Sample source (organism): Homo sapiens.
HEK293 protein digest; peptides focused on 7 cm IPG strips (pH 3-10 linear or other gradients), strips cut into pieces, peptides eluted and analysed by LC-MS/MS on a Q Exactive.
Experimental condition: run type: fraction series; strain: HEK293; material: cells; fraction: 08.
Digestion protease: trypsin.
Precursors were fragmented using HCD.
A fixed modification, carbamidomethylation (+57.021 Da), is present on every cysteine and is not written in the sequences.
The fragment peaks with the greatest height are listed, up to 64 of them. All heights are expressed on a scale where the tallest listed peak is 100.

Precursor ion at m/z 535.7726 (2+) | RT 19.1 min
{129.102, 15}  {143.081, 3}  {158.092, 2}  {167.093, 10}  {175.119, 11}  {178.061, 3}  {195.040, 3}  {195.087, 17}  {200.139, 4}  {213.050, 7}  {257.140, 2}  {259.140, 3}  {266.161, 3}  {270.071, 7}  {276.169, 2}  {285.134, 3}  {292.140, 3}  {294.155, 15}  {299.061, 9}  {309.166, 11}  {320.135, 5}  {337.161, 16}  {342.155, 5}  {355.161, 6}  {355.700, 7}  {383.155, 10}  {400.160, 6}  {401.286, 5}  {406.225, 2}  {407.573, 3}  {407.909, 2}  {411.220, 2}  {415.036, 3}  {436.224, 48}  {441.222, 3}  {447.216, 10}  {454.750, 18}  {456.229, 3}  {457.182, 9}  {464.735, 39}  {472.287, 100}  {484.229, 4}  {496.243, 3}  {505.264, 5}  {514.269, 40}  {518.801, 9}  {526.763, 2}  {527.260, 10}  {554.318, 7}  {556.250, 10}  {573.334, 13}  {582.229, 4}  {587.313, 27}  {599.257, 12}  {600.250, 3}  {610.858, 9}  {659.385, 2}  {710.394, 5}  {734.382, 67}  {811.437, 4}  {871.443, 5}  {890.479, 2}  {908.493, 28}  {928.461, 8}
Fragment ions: y1 +R at 175.119; y2 +T at 276.169; y4 +PV at 472.287; y5 +D at 587.313; y6 +F at 734.382; y7 +H at 871.443; y7 2+ at 436.224; y8 +G at 928.461; y8 2+ at 464.735; b1 +(carb)-V at 143.081; b3 +GH at 337.161; b4 +F at 484.229; b5 +D at 599.257; y1-NH3 at 158.092; y2-NH3 at 259.140; a3 at 309.166; p-H2O 2+ at 526.763; p-NH3 2+ at 527.260; internal GH-CO at 167.093; internal GH at 195.087; internal HF-CO at 257.140; internal HF at 285.134; internal GHF at 342.155; internal HFD at 400.160; internal GHFD at 457.182
Assignment: (carb)-VGHFDPVTR
ID confidence: 99%
Modified residues: carbamylation on the N-terminus
Chemical formula: C47H71N15O14
Theoretical neutral mass: 1069.5305 Da
Backbone bonds with an ion: 7 of 8
Protein's organism: Homo sapiens
Observed mass: 1069.531 Da
Stretches of unproven order: P6-V7